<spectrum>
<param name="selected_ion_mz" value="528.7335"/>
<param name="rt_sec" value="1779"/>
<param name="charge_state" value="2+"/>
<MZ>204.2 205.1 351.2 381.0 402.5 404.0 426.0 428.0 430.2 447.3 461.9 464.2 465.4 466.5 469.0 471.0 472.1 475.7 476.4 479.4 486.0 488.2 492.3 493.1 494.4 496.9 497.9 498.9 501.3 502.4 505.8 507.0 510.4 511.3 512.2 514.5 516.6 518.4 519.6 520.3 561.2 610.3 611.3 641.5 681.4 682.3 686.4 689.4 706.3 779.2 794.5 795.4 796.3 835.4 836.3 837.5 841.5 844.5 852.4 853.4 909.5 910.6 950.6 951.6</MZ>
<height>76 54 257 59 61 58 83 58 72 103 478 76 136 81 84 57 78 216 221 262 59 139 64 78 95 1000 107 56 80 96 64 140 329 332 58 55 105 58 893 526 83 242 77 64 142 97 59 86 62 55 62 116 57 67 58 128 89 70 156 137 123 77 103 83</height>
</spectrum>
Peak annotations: 204.2 -> y(2), 351.2 -> y(3), 430.2 -> b(5)-NH3, 447.3 -> b(5), 479.4 -> y(4), 519.6 -> prec-H2O++, 561.2 -> b(6)-NH3, 610.3 -> y(5), 611.3 -> y(5) iso1, 681.4 -> y(6), 689.4 -> b(7)-NH3, 706.3 -> b(7), 795.4 -> y(7), 796.3 -> y(7) iso1, 852.4 -> y(8), 909.5 -> y(9)
Likeliest peptide: M[+15.9949]GGNAMQFGK [confident, 99%]
Formula: C43H69N13O14S2; Theoretical neutral mass: 1055.4528 Da; Mass error: -0.4 ppm; Matched intensity: 31%; Backbone bonds with an ion: 8 of 9; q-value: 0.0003

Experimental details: Sample: Clostridioides difficile 050-P50-2011. The sample: material: cells (cytoplasmic proteome); genotype: wild type; treatment: high iron; dose: 15 µM iron; time: exponential growth phase; medium: Clostridium difficile minimal medium (CDMM). Proteins were cut into peptides with trypsin. Acquired on LTQ Orbitrap Elite with CID. Fragment masses are of low resolution, good to about 0.5 m/z.